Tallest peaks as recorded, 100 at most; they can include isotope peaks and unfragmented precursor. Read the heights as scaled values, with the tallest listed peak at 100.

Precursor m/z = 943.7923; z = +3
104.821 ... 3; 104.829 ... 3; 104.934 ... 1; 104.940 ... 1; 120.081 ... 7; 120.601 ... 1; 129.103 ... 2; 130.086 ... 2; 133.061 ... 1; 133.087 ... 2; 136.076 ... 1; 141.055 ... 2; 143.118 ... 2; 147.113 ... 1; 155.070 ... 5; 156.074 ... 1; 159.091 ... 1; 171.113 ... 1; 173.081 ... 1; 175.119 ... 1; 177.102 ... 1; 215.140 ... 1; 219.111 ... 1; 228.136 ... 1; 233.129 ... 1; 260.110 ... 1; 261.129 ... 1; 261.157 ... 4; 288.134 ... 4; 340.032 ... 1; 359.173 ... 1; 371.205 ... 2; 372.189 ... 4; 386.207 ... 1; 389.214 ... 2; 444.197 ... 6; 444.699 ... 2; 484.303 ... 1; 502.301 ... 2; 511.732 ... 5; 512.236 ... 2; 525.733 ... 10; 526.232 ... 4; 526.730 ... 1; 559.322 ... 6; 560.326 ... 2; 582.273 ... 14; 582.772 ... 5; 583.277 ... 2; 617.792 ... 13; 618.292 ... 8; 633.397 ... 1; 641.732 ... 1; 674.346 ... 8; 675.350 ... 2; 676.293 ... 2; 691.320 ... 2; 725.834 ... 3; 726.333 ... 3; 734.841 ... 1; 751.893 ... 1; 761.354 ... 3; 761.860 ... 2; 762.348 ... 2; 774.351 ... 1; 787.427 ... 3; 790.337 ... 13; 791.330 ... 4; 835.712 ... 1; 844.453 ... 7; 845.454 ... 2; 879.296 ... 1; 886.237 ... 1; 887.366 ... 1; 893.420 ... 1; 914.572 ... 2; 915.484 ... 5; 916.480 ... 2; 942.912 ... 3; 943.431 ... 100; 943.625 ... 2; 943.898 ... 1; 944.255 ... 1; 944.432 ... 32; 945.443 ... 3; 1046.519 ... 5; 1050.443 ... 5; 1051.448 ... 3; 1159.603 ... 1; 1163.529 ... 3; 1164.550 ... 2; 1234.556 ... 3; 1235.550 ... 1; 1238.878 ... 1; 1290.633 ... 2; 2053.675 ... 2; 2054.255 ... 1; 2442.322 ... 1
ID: [+57.0215]-FPDSTANPYLAFSAMLMAGLDGIQNK (tentative); FPD[+57.0215]STANPYLAFSAMLMAGLDGIQNK (speculative)
Interpreted peaks (top candidate): 120.08 -> immonium F | 129.10 -> y1-H2O | 130.09 -> y1-NH3 | 136.08 -> immonium Y | 143.12 -> int(GL-CO) | 147.11 -> y1 | 171.11 -> int(GL) | 177.10 -> a1 | 219.11 -> int(AF) | 261.16 -> y2 | 371.21 -> y3-H2O | 372.19 -> y3-NH3 | 389.21 -> y3 | 502.30 -> y4 | 559.32 -> y5 | 560.33 -> y5 iso1 | 674.35 -> y6 | 675.35 -> y6 iso1 | 676.29 -> b6 | 787.43 -> y7 | 790.34 -> b7 | 844.45 -> y8 | 845.45 -> y8 iso1 | 915.48 -> y9 | 916.48 -> y9 iso1 | 1046.52 -> y10 | 1050.44 -> b9 | 1051.45 -> b9 iso1 | 1159.60 -> y11 | 1163.53 -> b10 | 1234.56 -> b11 | 1235.55 -> b11 iso1 | 1290.63 -> y12

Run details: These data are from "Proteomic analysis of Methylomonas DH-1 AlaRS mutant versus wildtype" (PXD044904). The origin of the sample is Methylomonas sp. The study asks why a single-point mutation (L219M) in alanyl-tRNA synthetase raises lactate tolerance in the methanotroph Methylomonas sp. DH-1. Whole-cell proteomes of strains carrying wild-type AlaRS or AlaRS L219M were compared under normal growth and lactate stress. Conditions of this sample: strain: DH-1; material: cells; medium: nitrate mineral salts medium with 20% methane. The proteins were cleaved with trypsin. Measured on Q Exactive Plus (HCD).